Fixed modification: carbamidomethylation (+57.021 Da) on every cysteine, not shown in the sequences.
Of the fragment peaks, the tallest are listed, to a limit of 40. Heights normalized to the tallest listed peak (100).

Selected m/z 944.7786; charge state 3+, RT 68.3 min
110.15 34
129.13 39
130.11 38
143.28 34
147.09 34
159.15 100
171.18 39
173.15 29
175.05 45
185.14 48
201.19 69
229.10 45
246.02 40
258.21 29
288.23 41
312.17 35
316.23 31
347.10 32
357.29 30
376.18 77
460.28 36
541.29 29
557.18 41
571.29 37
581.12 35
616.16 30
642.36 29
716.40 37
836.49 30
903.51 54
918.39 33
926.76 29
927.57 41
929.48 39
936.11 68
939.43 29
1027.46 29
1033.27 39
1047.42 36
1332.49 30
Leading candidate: VEM[Oxidation]VQIVRPEDSMAALEEM[Oxidation]TGHAEK
P(correct): 80%
Alternatives: VEMVQIVRPEDSM[Oxidation]AALEEM[Oxidation]TGHAEK 5%
Precursor neutral mass: 2831.314 Da
Annotated peaks, assuming the first: 110.15 -> imm. H, 129.13 -> y1-H2O, 147.09 -> y1, 201.19 -> a2, 229.10 -> b2, 258.21 -> y2-H2O, 347.10 -> y3, 376.18 -> b3, 541.29 -> y5, 642.36 -> y6, 716.40 -> b6, 918.39 -> y8, 1047.42 -> y9

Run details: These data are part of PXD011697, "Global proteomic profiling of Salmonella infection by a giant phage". Experimental condition: organism: Salmonella enterica serovar Typhimurium; material: cells; medium: M9CA medium with glucose. The proteins underwent trypsin digestion. Tandem mass spectra were obtained on Orbitrap Fusion Lumos. Fragments were measured at unit resolution, so match them within 0.5 m/z.